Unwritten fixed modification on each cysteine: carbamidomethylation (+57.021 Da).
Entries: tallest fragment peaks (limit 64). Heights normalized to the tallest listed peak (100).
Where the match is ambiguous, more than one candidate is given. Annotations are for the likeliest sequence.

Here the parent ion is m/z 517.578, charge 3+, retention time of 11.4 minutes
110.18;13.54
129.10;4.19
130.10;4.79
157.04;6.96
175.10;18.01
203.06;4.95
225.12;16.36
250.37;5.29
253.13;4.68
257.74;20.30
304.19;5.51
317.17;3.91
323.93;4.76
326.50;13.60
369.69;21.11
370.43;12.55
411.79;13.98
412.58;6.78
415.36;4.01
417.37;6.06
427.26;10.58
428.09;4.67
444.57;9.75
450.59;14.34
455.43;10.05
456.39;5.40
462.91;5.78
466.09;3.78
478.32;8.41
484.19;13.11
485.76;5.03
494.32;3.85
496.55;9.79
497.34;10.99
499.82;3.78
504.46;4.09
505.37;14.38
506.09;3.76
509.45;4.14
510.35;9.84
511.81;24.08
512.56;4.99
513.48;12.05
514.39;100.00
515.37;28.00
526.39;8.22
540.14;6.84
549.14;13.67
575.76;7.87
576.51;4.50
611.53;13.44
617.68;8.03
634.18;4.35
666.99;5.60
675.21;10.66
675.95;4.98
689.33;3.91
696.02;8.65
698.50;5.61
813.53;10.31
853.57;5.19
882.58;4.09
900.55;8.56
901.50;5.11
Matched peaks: 110.18 -> imm. H, 175.10 -> y1, 257.74 -> y4 2+, 304.19 -> y2, 326.50 -> y5 2+, 417.37 -> y3, 427.26 -> y7 2+ or a4, 450.59 -> y12 3+ or b9 2+, 455.43 -> b4, 462.91 -> y8 2+, 484.19 -> y13 3+, 497.34 -> y4-NH3, 510.35 -> b10-H2O 2+, 511.81 -> parent-H2O 3+, 513.48 -> y9 2+, 514.39 -> y4, 515.37 -> y4 iso1, 526.39 -> b5, 549.14 -> y10 2+, 617.68 -> y11 2+, 675.21 -> y12 2+, 698.50 -> b7, 813.53 -> b8, 853.57 -> y7, 900.55 -> b9, 901.50 -> b9 iso1
Possible peptides:
- TTDHATAN[+0.9840]SHPLER (confidence 0.99)
Mods: deamidation on N8 | Formula: C63H99N21O25 | Theoretical neutral mass: 1549.7121 Da | Intensity explained: 60% | Bonds covered: 13 of 13 | From protein: Arabinose ABC transporter permease (BK022_07700, A0A1S1P7K4) | Location: 2-15 | Taxon: Methylorubrum extorquens | Stretches of unproven order: none

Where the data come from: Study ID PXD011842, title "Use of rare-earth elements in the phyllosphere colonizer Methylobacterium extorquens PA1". Organism: Methylorubrum extorquens PA1. Experimental condition: strain: PA1; material: bacterial cells. Digestion: trypsin. MS instrument: Orbitrap Fusion | fragmentation: HCD. Fragment tolerance: 0.5 m/z.